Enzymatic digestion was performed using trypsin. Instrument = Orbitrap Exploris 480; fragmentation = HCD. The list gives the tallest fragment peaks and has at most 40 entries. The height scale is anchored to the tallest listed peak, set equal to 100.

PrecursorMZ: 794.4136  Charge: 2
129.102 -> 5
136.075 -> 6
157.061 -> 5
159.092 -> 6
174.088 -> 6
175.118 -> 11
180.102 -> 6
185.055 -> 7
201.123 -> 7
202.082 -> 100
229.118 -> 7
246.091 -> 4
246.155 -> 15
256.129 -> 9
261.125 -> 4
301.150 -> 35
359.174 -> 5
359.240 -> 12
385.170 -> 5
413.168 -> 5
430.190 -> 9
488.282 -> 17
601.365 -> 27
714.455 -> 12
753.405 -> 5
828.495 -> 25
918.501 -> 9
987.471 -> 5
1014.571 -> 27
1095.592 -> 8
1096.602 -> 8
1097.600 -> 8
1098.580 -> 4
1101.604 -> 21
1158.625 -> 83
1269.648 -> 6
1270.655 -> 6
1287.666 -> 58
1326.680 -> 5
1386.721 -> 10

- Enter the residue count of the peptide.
  Residues: 14.

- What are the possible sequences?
  SNVEGSWNILEIAR
Probability correct: 99%

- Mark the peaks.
    159.092 immonium W
  174.088 a2
  175.118 y1
  185.055 b2-NH3
  201.123 internal VE-CO
  202.082 b2
  229.118 internal VE
  246.155 y2
  301.150 b3
  359.240 y3
  413.168 b4-NH3
  430.190 b4
  488.282 y4
  601.365 y5
  714.455 y6
  828.495 y7
  1014.571 y8
  1101.604 y9
  1158.625 y10
  1269.648 y11-H2O
  1270.655 y11-H2O 13C
  1287.666 y11